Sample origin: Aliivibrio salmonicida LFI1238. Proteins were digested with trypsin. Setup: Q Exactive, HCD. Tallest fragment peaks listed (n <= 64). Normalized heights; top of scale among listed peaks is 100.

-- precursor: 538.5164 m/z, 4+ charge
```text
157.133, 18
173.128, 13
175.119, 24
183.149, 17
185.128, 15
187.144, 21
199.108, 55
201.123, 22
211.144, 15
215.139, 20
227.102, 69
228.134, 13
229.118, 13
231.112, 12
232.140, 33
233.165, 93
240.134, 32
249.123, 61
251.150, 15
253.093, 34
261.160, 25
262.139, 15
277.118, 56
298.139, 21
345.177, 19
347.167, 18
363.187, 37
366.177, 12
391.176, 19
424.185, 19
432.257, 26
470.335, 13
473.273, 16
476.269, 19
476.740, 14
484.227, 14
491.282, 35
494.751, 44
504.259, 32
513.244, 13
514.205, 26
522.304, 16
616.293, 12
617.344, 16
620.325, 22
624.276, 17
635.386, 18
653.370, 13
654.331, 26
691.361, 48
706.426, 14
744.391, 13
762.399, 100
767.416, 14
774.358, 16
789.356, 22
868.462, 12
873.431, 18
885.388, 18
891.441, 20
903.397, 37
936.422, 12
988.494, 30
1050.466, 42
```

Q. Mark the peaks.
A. y2+ +DK = 262.14, y3+ +T = 363.19, y4+ +K = 491.28, y5+ +E = 620.33, y6+ +A = 691.36, y7+ +A = 762.40, y8+ +E = 891.44, y9+ +P = 988.49, y9++ = 494.75, b2+ +IF = 261.16, y3-H2O+ = 345.18, y4-H2O+ = 473.27, y7-H2O+ = 744.39, y8-H2O+ = 873.43, a2+ = 233.17, internal-PEA = 298.14, internal-LHD = 366.18, internal-FEF = 424.19, internal-FLHD = 513.24, internal-HDFN = 514.21

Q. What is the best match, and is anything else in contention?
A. IFEFLHDFNPEAAEKTDK, probability 99%

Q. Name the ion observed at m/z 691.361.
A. The m/z 691.361 peak is y6+, meaning the last 6 residues (AEKTDK), charge 1+.

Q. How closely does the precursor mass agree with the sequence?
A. Theoretical m/z 538.5153; mass error +2.1 ppm.

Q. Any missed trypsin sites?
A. Uncut after K15; total 1.